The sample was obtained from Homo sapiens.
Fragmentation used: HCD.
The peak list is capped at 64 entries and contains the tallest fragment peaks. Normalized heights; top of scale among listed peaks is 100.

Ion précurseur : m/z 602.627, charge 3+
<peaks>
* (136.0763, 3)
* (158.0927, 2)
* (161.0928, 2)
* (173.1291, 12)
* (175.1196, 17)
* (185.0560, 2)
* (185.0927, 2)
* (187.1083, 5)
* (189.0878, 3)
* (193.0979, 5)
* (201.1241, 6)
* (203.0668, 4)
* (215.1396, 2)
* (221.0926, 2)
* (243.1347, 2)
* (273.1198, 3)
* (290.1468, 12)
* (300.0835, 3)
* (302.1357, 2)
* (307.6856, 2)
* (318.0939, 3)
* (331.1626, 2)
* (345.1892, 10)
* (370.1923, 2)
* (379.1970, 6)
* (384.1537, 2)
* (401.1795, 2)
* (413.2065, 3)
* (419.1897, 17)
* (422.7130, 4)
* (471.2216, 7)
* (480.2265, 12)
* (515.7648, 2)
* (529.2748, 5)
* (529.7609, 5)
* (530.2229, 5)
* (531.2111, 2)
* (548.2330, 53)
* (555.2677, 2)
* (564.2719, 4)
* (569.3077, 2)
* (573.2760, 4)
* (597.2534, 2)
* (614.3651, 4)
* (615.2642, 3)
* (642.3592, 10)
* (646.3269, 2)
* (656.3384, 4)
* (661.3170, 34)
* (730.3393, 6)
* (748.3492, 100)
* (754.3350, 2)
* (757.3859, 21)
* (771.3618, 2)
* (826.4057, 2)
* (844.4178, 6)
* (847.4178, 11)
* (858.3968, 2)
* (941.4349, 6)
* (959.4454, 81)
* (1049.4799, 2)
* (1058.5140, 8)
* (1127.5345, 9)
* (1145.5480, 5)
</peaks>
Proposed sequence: TSRPSLDSDVSLEEDR (0.99)
Mods: none
Elemental formula: C72H120N22O32
Calculated mass: 1804.8439 Da
Explained intensity: 94%
Bond coverage: 13 of 15
Organism: Homo sapiens
Order not shown by the fragments: T1-S2, P4-S5
Identified fragments: 158.09 y1-NH3; 161.09 a2; 173.13 internal SL-CO; 175.12 y1; 185.06 internal DS-H2O; 185.09 internal PS; 187.11 internal VS; 189.09 b2; 201.12 internal SL; 203.07 internal DS; 215.14 internal LE-CO; 243.13 internal LE; 273.12 y2-NH3; 290.15 y2; 300.08 internal DSD-H2O; 302.14 internal SDV; 318.09 internal DSD; 331.16 y5²⁺; 345.19 b3; 370.19 b7-H2O²⁺; 379.20 b7²⁺; 401.18 y3-H2O; 413.21 internal PSLD; 419.19 y3; 422.71 b8²⁺; 471.22 b9-H2O²⁺; 480.23 b9²⁺; 529.27 b5; 529.76 b10²⁺; 530.22 y4-H2O; 531.21 y4-NH3; 548.23 y4; 564.27 b11-H2O²⁺; 573.28 b11²⁺; 614.37 a6; 615.26 internal PSLDSD; 642.36 b6; 661.32 y5; 730.34 y6-H2O; 748.35 y6; 757.39 b7; 826.41 b8-H2O; 844.42 b8; 847.42 y7; 941.43 b9-H2O; 959.45 b9; 1049.48 y9; 1058.51 b10; 1127.53 b11-H2O; 1145.55 b11